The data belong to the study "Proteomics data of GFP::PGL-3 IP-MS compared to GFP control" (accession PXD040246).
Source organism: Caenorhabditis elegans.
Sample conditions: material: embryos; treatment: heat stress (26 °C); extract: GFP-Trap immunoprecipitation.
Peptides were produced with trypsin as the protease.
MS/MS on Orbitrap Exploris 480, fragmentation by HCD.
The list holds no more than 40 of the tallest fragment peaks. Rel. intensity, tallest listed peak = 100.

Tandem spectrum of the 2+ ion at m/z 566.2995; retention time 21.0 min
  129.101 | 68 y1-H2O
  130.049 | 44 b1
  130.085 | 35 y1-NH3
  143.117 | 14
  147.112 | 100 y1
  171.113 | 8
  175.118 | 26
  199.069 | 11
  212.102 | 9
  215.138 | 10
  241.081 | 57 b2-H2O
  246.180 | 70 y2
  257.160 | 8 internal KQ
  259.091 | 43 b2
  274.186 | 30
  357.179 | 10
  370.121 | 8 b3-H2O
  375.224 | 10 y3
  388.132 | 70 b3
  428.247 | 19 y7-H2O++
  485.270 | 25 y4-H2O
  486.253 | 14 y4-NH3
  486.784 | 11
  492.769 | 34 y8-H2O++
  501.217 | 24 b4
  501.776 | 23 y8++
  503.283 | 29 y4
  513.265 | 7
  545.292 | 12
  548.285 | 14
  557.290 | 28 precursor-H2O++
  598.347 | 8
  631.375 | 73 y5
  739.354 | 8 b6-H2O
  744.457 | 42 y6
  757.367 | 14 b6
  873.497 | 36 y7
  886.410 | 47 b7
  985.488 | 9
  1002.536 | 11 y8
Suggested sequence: (ac)-SEEIKQEVK
Match confidence: 0.99
Matched intensity: 84% | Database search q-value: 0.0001 | Precursor neutral mass: 1130.584 Da | Order not shown by the fragments: none